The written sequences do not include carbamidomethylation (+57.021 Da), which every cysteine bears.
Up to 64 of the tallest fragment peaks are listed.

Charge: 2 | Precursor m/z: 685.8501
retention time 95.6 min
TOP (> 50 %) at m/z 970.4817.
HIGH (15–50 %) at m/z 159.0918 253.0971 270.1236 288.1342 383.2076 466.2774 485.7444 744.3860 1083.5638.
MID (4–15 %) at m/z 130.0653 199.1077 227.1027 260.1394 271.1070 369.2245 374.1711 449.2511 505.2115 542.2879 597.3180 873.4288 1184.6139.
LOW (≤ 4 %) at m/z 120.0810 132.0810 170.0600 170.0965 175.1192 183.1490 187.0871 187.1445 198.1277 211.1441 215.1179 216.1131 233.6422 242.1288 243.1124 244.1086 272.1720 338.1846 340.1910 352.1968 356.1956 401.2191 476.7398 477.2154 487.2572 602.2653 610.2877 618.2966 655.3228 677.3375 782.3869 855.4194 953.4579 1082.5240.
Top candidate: WTLPEFMPPPR
How sure: confident
PTMs: none
Matched intensity: 86%
Bond coverage: 10 of 10
Protein match: Di-heme enzyme (F7D13_10785, A0ABX6EK03)
Protein positions: 32-42
Annotated peaks: 175.1192 -> y1; 272.1720 -> y2; 369.2245 -> y3; 466.2774 -> y4; 597.3180 -> y5; 744.3860 -> y6; 873.4288 -> y7; 970.4817 -> y8; 485.7444 -> y8++; 1083.5638 -> y9; 542.2879 -> y9++; 1184.6139 -> y10; 288.1342 -> b2; 401.2191 -> b3; 352.1968 -> y3-NH3; 449.2511 -> y4-NH3; 855.4194 -> y7-H2O; 953.4579 -> y8-NH3; 476.7398 -> y8-H2O++; 270.1236 -> b2-H2O; 383.2076 -> b3-H2O; 260.1394 -> a2; 677.3375 -> parent-NH3++; 183.1490 -> int LP-CO; 199.1077 -> int PE-CO; 211.1441 -> int LP; 227.1027 -> int PE; 374.1711 -> int PEF; 487.2572 -> int LPEF; 505.2115 -> int PEFM; 602.2653 -> int PEFMP; 120.0810 -> imm F; 159.0918 -> imm W

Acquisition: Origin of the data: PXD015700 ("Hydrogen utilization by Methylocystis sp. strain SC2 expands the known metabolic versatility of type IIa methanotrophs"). The specimen is from Methylocystis hydrogenophila. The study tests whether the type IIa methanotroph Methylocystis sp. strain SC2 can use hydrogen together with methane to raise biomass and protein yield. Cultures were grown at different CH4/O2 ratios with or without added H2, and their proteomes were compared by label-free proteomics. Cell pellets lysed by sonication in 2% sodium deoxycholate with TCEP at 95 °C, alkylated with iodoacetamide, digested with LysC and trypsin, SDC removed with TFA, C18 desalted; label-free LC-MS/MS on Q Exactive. Experimental condition: strain: SC2; material: cells. Enzyme: trypsin. The mass spectrometer used for acquisition was Q Exactive.